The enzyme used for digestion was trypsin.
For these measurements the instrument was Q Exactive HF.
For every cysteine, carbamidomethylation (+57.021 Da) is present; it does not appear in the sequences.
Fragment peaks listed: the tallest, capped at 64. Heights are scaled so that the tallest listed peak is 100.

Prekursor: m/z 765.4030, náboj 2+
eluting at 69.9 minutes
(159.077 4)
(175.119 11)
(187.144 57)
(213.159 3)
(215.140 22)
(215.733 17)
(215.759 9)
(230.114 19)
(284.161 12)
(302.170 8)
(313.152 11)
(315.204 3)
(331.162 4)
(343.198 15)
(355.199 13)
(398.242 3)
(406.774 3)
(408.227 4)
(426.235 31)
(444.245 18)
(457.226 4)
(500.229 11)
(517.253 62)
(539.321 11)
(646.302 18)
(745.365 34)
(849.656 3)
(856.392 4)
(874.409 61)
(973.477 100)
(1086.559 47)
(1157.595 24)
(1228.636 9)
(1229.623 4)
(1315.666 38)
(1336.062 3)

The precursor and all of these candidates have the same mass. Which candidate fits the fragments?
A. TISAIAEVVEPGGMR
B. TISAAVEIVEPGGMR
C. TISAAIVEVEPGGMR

Selected: C, TISAAIVEVEPGGMR.

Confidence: 99%
Fragment annotation: y1 (175.12) | y5 (517.25) | y6 (646.30) | y7 (745.37) | y8 (874.41) | y9 (973.48) | y10 (1086.56) | y11 (1157.60) | y12 (1228.64) | y13 (1315.67) | b2 (215.14) | b3 (302.17) | b5 (444.25) | y5-NH3 (500.23) | y8-H2O (856.39) | b3-H2O (284.16) | b4-H2O (355.20) | b5-H2O (426.24) | b6-H2O (539.32) | a2 (187.14) | int. SA (159.08) | int. IV (213.16) | int. SAA (230.11) | int. ISAA (343.20) | int. VEVE (457.23)